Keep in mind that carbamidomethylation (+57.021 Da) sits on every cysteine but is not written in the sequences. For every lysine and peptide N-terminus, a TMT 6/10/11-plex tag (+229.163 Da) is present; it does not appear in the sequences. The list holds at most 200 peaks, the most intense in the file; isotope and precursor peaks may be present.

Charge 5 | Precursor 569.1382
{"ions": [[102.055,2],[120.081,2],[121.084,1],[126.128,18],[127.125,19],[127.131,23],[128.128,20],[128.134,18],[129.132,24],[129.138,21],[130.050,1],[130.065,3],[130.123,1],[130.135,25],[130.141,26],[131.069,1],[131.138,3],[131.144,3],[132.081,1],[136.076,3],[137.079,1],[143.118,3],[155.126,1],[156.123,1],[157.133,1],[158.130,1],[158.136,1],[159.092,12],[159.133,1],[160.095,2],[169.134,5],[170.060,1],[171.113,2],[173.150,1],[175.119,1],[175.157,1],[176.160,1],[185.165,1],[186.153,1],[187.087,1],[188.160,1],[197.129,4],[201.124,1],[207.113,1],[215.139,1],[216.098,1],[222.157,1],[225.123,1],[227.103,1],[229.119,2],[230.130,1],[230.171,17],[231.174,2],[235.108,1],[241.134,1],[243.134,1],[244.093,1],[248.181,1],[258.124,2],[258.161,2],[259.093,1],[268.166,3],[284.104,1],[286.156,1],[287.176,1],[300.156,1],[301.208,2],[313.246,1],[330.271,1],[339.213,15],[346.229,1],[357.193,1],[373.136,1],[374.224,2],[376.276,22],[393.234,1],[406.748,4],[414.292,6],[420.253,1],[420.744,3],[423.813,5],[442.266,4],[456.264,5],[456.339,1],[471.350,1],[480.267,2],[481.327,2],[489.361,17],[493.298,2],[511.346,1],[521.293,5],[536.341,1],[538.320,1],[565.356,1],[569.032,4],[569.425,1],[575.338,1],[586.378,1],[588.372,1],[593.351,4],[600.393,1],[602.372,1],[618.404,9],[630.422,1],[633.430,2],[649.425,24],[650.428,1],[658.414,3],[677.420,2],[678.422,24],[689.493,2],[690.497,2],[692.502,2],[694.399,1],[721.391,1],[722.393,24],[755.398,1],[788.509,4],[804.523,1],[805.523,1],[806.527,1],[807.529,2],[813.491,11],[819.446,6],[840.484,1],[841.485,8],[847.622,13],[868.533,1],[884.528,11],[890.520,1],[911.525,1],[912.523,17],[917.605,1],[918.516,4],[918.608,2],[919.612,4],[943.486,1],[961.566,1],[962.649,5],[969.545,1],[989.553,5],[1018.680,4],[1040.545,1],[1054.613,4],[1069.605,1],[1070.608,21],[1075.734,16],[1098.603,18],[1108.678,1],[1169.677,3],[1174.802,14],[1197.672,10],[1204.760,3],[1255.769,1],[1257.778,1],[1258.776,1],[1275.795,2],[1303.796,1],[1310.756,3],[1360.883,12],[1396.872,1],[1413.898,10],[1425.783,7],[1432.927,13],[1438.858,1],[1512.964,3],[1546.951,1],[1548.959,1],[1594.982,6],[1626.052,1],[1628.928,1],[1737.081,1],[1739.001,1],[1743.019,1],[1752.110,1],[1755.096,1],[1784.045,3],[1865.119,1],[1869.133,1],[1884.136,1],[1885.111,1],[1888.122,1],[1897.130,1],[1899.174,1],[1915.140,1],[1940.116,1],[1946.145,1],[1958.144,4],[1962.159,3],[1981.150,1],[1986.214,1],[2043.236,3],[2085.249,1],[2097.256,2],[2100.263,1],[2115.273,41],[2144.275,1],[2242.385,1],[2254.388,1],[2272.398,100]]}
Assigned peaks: 175.119 y1 +R; 1413.898 y8; 1512.964 y9 +V; 1626.052 y10 +I; 1755.096 y11 +E; 1884.136 y12 +E; 301.208 b1 +A; 414.292 b2 +L; 511.346 b3 +P; 658.414 b4 +F; 586.378 y6-NH3++; 1396.872 y8-NH3; 804.523 y10-H2O++; 1737.081 y11-H2O; 1981.150 y13-NH3; 630.422 a4; 102.055 immonium E; 120.081 immonium F; 159.092 immonium W; 230.171 whole tag; 126.128 reporter ion; 127.125 reporter ion; 127.131 reporter ion; 128.128 reporter ion; 128.134 reporter ion; 129.132 reporter ion; 129.138 reporter ion; 130.135 reporter ion; 130.141 reporter ion; 131.138 reporter ion; 131.144 reporter ion; 121.084 immonium F iso1; 160.095 immonium W iso1; 231.174 whole tag iso1
Top candidate: ALPFWNEEIVPQIKEGKR
How sure: 0.90
Other possibilities: none found
Modified residues: only the fixed ones
Calculated monoisotopic mass: 2840.6521 Da
Share of listed intensity explained: 29%
Residues the ladder does not order: W5-N6, P11-K17

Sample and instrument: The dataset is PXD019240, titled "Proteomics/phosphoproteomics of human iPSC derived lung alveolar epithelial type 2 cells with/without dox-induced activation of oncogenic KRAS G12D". Species sampled: Homo sapiens. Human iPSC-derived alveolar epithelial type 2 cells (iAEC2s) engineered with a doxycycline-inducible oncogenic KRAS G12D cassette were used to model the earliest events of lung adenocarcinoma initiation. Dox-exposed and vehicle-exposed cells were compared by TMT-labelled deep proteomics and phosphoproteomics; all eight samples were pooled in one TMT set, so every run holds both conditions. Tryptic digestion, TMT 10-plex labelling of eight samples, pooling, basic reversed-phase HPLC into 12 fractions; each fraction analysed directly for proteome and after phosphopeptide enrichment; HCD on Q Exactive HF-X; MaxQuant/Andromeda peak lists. Conditions of this sample: strain: iPSC line with NKX2-1 GFP and SFTPC tdTomato reporters; material: iPSC-derived alveolar epithelial type 2 cells; genotype: doxycycline-inducible KRAS G12D in AAVS1; extract: whole proteome; tmt mix: doxycycline vs vehicle. The digestion used trypsin. The instrument in this experiment was Q Exactive HF-X. Charge deconvolution was applied to those fragments whose charge was readable.